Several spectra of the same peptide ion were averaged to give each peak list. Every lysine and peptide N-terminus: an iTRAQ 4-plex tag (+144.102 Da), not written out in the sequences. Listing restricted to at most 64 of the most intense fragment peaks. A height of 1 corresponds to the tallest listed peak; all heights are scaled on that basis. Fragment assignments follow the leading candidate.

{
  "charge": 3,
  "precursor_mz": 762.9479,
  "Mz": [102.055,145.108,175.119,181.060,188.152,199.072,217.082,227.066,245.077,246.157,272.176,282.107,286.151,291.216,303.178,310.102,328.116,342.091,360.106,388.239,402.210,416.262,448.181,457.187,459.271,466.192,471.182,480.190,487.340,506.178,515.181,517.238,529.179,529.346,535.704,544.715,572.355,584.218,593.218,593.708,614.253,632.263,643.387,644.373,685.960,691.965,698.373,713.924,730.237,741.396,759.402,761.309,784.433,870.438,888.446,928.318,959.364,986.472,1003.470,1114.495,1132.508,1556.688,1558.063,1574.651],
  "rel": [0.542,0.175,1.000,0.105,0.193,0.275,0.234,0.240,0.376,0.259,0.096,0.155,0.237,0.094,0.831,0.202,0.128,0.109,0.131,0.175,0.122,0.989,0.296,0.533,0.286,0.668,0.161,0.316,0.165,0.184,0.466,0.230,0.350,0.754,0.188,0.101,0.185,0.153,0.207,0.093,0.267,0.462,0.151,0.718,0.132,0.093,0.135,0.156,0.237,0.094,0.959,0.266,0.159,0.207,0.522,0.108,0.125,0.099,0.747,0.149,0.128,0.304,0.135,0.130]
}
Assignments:
175.119: y1
303.178: y2
416.262: y3
529.346: y4
644.373: y5
759.402: y6
888.446: y7
1003.470: y8
1132.508: y9
246.157: b1
730.237: b5
286.151: y2-NH3
741.396: y6-H2O
870.438: y7-H2O
1114.495: y9-H2O
1574.651: y13-H3PO4
402.210: b3-H3PO4
517.238: b4-H3PO4
632.263: b5-H3PO4
761.309: b6-H3PO4
217.082: int. DE-CO
227.066: int. DE-H2O
245.077: int. DE
342.091: int. DDE-H2O
360.106: int. DDE
102.055: imm. E
145.108: cleaved tag
Peptide: TS[+79.9663]SDDES[+79.9663]EEDEDDLLQR
Conf.: 55%
Other possibilities: TSS[+79.9663]DDES[+79.9663]EEDEDDLLQR, 45%
The doubt is over which residue is modified.

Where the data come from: Sample source (organism): Mus musculus. MS/MS fragmentation: HCD.